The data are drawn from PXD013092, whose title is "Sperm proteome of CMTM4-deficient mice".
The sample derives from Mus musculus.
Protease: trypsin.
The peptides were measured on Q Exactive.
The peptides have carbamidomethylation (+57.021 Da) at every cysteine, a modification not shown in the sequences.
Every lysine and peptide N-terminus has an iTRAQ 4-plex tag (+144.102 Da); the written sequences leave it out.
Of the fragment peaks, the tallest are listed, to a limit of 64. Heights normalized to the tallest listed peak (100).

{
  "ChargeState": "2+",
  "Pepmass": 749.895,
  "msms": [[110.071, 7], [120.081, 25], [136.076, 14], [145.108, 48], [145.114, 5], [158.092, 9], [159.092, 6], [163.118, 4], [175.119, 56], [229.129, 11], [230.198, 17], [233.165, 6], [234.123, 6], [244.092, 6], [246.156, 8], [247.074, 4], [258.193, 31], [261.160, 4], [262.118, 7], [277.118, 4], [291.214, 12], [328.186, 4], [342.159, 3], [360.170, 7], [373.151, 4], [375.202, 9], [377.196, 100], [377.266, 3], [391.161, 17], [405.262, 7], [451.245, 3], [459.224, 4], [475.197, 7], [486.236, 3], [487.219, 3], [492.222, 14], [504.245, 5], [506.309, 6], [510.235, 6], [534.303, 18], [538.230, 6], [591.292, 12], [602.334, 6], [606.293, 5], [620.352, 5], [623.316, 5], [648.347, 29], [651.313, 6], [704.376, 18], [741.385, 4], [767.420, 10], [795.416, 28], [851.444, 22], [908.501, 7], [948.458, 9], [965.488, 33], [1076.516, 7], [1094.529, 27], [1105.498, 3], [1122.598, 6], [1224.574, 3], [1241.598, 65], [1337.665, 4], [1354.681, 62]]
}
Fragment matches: y1 = 175.12, y2 = 246.16, y3 = 377.20, y4 = 492.22, y5 = 591.29, y6 = 704.38, y7 = 851.44, y8 = 965.49, y9 = 1094.53, y10 = 1241.60, b1 = 258.19, b2 = 405.26, b3 = 534.30, b4 = 648.35, b5 = 795.42, b6 = 908.50, b8 = 1122.60, y1-NH3 = 158.09, y2-NH3 = 229.13, y3-NH3 = 360.17, y4-NH3 = 475.20, y8-NH3 = 948.46, y9-H2O = 1076.52, y10-NH3 = 1224.57, a1 = 230.20, a2 = 377.27, a3 = 506.31, a4 = 620.35, a5 = 767.42, parent-NH3^2 = 741.39, FL-CO internal = 233.17, NF-CO internal = 234.12, EN internal = 244.09, DM internal = 247.07, FL internal = 261.16, NF internal = 262.12, FE internal = 277.12, LVD internal = 328.19, FEN-H2O internal = 373.15, NFL internal = 375.20, FEN internal = 391.16, LVDM internal = 459.22, ENFL internal = 504.25, FENF internal = 538.23, imm F = 120.08, intact tag = 145.11
Best candidate: LFENFLVDMAR
Probability correct: 99%
Modifications: only the fixed ones
Monoisotopic mass: 1497.7772 Da
Cleavages seen: 10 of 10
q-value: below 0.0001
Protein: Inositol 1,4,5-trisphosphate-gated calcium channel ITPR2 (Itpr2, Q9Z329)
Taxon: Mus musculus